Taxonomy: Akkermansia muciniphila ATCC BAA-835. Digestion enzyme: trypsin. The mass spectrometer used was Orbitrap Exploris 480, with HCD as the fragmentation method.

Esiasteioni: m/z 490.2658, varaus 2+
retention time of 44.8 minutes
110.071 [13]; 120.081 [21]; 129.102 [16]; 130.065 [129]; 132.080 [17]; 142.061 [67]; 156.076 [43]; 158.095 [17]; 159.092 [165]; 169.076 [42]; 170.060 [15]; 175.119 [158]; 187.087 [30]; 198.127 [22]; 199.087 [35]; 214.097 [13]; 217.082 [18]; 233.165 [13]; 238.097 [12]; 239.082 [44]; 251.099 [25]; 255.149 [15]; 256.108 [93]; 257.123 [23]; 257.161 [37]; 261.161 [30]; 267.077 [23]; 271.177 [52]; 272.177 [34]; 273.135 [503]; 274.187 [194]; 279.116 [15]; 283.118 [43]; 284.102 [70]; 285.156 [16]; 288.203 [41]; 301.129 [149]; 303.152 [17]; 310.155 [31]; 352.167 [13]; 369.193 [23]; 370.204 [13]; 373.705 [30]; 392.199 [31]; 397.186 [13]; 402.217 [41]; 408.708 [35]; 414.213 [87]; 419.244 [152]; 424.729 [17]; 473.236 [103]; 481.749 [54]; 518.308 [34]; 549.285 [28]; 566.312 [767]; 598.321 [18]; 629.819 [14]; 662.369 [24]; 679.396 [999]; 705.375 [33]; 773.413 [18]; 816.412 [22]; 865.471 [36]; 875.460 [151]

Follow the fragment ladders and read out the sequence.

Precursor m/z = 490.2658, charge = 2+, neutral mass = 978.517 Da.

We read the y series from the C-terminus, starting from water plus a proton (19.018):
y1 175.119: +156.101 = R
y2 288.203: +113.084 = L/I
y3 419.244: +131.041 = M
y4 566.312: +147.068 = F
y5 679.396: +113.084 = L/I
y6 865.471: +186.075 = W
From the final y ion to the whole peptide (MH+): 114.05 = N

b series, read from the N-terminus, beginning at a proton (1.007):
b2 301.129: +300.122 = a gap, perhaps H + Y, or N + W
b3 414.213: +113.084 = L/I

Peptide: NWLFMLR | calculated mass: 978.511 Da. The steps do not tell L from I, so the letters chosen there are not shown by the ladders.

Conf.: 0.99
Assignments:
mz,ion
175.119,y1
288.203,y2
419.244,y3
566.312,y4
679.396,y5
865.471,y6
301.129,b2
414.213,b3
158.095,y1-NH3
271.177,y2-NH3
402.217,y3-NH3
549.285,y4-NH3
662.369,y5-NH3
424.729,y6-NH3^2
283.118,b2-H2O
284.102,b2-NH3
397.186,b3-NH3
273.135,a2
481.749,precursor-NH3^2
233.165,internal LF-CO
261.161,internal LF
279.116,internal FM
392.199,internal LFM
120.081,immonium F
159.092,immonium W